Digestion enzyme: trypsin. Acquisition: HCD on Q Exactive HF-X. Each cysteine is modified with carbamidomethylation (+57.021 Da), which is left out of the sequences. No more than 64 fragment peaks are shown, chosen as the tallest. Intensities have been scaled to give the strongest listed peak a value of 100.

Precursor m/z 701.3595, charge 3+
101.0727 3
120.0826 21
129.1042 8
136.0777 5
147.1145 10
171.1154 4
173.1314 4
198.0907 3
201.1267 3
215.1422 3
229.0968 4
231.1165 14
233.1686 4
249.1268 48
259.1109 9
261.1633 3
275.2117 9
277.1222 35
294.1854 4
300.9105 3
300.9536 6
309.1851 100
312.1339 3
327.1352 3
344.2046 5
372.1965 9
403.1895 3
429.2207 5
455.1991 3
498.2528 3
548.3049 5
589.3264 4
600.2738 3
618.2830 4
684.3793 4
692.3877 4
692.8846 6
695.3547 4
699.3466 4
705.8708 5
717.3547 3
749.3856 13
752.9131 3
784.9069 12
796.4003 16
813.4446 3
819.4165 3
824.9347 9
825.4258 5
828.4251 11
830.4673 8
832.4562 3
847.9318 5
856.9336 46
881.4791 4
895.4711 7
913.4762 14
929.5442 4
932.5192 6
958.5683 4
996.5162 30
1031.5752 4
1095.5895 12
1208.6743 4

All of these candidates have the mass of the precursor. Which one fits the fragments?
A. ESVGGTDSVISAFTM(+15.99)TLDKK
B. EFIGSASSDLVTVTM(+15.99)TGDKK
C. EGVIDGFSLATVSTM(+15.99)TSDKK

Candidate B. Matched b and y fragment ions: 2 for A, 14 for B and 2 for C.

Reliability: 99%
Labelled peaks:
147.1145 → y1
275.2117 → y2
796.4003 → y7
895.4711 → y8
996.5162 → y9
1095.5895 → y10
1208.6743 → y11
705.8708 → y13(2+)
749.3856 → y14(2+)
784.9069 → y15(2+)
828.4251 → y16(2+)
856.9336 → y17(2+)
913.4762 → y18(2+)
277.1222 → b2
129.1042 → y1-18
932.5192 → y9-64
819.4165 → y16-18(2+)
824.9347 → y17-64(2+)
847.9318 → y17-18(2+)
881.4791 → y18-64(2+)
259.1109 → b2-18
372.1965 → b3-18
429.2207 → b4-18
249.1268 → a2
695.3547 → precursor-18(3+)
171.1154 → int. IG
173.1314 → int. VT-28
201.1267 → int. VT
233.1686 → int. FI-28
261.1633 → int. FI
403.1895 → int. SSDL
120.0826 → immonium F